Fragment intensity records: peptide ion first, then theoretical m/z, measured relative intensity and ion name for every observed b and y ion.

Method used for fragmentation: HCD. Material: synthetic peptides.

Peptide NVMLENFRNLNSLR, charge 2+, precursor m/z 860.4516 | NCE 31
175.119   100 "y1",
214.119   83 "b2",
288.203   12 "y2",
345.159   52 "b3",
375.235   10 "y3",
458.243   11 "b4",
489.278   12 "y4",
510.291   8 "y8++",
567.312   63 "y9++",
587.286   4 "b5",
602.362   11 "y5",
716.405   26 "y6",
716.854   4 "b12++",
753.896   10 "y12++",
848.397   4 "b7",
1004.498   9 "b8",
1231.625   6 "b10",
1262.660   4 "y10",
1345.668   8 "b11",
1432.700   13 "b12",
1545.784   20 "b13"

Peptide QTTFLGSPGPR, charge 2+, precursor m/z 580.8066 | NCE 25
175.119   1 "y1",
230.114   18 "b2",
272.172   1 "y2",
329.193   1 "y3",
331.161   3 "b3",
342.195   1 "y7++",
415.730   3 "y8++",
426.246   24 "y4",
466.253   2 "y9++",
478.230   3 "b4",
513.278   12 "y5",
516.777   1 "y10++",
570.299   100 "y6",
591.314   3 "b5",
648.335   1 "b6",
683.383   34 "y7",
735.367   1 "b7",
830.452   14 "y8",
832.420   1 "b8",
931.500   23 "y9",
1032.547   3 "y10"

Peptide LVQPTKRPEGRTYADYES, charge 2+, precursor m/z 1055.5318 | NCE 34
213.160   6 "b2",
341.218   6 "b3",
631.870   4 "b11++",
682.394   1 "b12++",
763.926   1 "b13++",
786.376   3 "y13++",
799.444   3 "b14++",
823.515   5 "b7",
856.958   100 "b15++",
885.426   8 "y15++",
938.489   2 "b16++",
949.456   3 "y16++",
998.990   1 "y17++",
1003.010   20 "b17++",
1049.610   9 "b9",
1061.453   10 "y9",
1287.549   9 "y11"

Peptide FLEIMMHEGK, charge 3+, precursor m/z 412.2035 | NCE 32
147.113   17 "y1",
204.134   21 "y2",
235.622   6 "y4++",
261.160   23 "b2",
301.142   8 "y5++",
333.177   34 "y3",
366.662   18 "y6++",
390.202   7 "b3",
423.204   11 "y7++",
470.236   76 "y4",
487.725   2 "y8++",
503.286   2 "b4",
601.276   69 "y5",
732.317   100 "y6",
845.401   37 "y7",
974.443   11 "y8"

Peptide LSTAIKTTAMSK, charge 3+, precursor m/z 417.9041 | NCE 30
147.113   40 "y1",
201.123   30 "b2",
234.145   59 "y2",
365.185   22 "y3",
373.208   9 "b4",
383.710   20 "y7++",
436.222   20 "y4",
440.252   16 "y8++",
475.771   46 "y9++",
526.294   60 "y10++",
537.270   42 "y5",
569.810   100 "y11++",
638.318   91 "y6",
766.413   90 "y7",
879.497   34 "y8",
950.534   17 "y9"

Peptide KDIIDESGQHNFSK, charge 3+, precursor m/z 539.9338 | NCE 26
147.113   17 "y1",
234.145   10 "y2",
244.129   12 "b2",
316.661   10 "y5++",
357.213   5 "b3",
381.213   5 "y3",
409.201   4 "y7++",
452.717   42 "y8++",
470.297   6 "b4",
495.256   15 "y4",
517.239   32 "y9++",
574.752   21 "y10++",
585.324   12 "b5",
619.294   19 "b11++",
631.294   39 "y11++",
632.315   28 "y5",
687.836   41 "y12++",
692.828   13 "b12++",
714.367   14 "b6",
736.344   22 "b13++",
745.350   100 "y13++",
760.374   6 "y6",
817.395   9 "y7",
858.420   4 "b8",
904.427   5 "y8",
986.479   5 "b9",
1148.497   6 "y10"

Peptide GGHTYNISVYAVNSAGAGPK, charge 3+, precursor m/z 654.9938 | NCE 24
147.113   2 "y1",
244.166   3 "y2",
301.187   9 "y3",
351.182   3 "y8++",
353.157   1 "b4",
372.177   2 "b7++",
372.224   3 "y4",
400.717   9 "y9++",
415.693   9 "b8++",
429.246   13 "y5",
436.235   3 "y10++",
465.227   11 "b9++",
500.283   19 "y6",
516.220   2 "b5",
517.767   22 "y11++",
546.759   27 "b10++",
567.301   2 "y12++",
582.278   25 "b11++",
587.315   32 "y7",
630.263   5 "b6",
631.812   4 "b12++",
688.833   1 "b13++",
701.358   100 "y8",
732.349   4 "b14++",
743.347   13 "b7",
796.379   2 "b16++",
800.426   69 "y9",
830.379   16 "b8",
871.463   47 "y10",
929.448   42 "b9",
1034.526   40 "y11",
1092.511   11 "b10",
1133.595   4 "y12",
1163.548   16 "b11",
1220.627   2 "y13",
1262.616   2 "b12"

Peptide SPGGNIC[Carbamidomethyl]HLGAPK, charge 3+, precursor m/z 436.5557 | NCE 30
147.113   17 "y1",
185.092   24 "b2",
242.114   3 "b3",
244.166   65 "y2",
299.135   2 "b4",
311.687   6 "y6++",
315.203   10 "y3",
372.224   38 "y4",
391.703   10 "y7++",
412.179   6 "b8++",
413.178   3 "b5",
448.245   13 "y8++",
485.308   25 "y5",
497.232   6 "b10++",
505.266   9 "y9++",
526.262   4 "b6",
532.751   5 "b11++",
533.777   18 "y10++",
562.287   100 "y11++",
610.814   18 "y12++",
622.367   24 "y6",
686.293   2 "b7",
782.398   34 "y7",
895.482   6 "y8"

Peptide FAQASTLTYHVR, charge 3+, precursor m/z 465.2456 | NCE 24
175.119   7 "y1",
206.127   2 "y3++",
219.113   66 "b2",
274.187   8 "y2",
287.658   5 "y4++",
338.182   11 "y5++",
347.171   20 "b3",
394.724   13 "y6++",
411.246   17 "y3",
418.208   6 "b4",
445.248   16 "y7++",
488.764   46 "y8++",
505.241   1 "b5",
524.283   100 "y9++",
560.775   1 "b10++",
574.310   24 "y4",
588.312   100 "y10++",
610.309   1 "b11++",
623.831   62 "y11++",
675.357   34 "y5",
719.372   1 "b7",
788.441   11 "y6",
820.420   1 "b8",
889.489   7 "y7",
976.521   13 "y8",
1047.558   8 "y9"

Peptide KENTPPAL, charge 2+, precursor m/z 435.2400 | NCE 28
132.102   75 "y1",
203.139   5 "y2",
237.121   1 "b4++",
258.145   2 "b2",
285.648   34 "b5++",
300.192   23 "y3",
334.174   15 "b6++",
369.693   3 "b7++",
372.188   2 "b3",
397.245   49 "y4",
473.235   58 "b4",
498.292   1 "y5",
570.288   84 "b5",
667.341   2 "b6",
738.378   100 "b7"

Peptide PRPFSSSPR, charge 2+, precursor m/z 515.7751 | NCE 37
175.119   23 "y1",
254.161   56 "b2",
272.172   7 "y2",
359.204   2 "y3",
389.198   6 "y7++",
446.236   4 "y4",
467.249   8 "y8++",
498.282   2 "b4",
533.268   9 "y5",
672.346   2 "b6",
680.336   6 "y6",
759.378   15 "b7",
777.389   100 "y7",
856.431   2 "b8"

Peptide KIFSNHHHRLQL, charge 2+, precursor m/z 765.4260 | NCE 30
529.346   38 "y4",
571.302   24 "y9++",
579.307   48 "b9++",
635.849   48 "b10++",
644.837   95 "y10++",
666.405   100 "y5",
699.879   87 "b11++",
701.379   35 "y11++",
727.389   32 "b6",
803.464   76 "y6",
864.448   35 "b7",
940.522   22 "y7",
1141.597   40 "y9"

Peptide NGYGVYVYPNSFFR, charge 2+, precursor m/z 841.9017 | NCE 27
172.072   3 "b2",
175.119   7 "y1",
335.135   21 "b3",
392.156   22 "b4",
491.225   4 "b5",
654.288   3 "b6",
767.383   51 "y6",
930.447   65 "y7",
1029.515   43 "y8",
1192.579   100 "y9",
1291.647   10 "y10",
1348.668   33 "y11"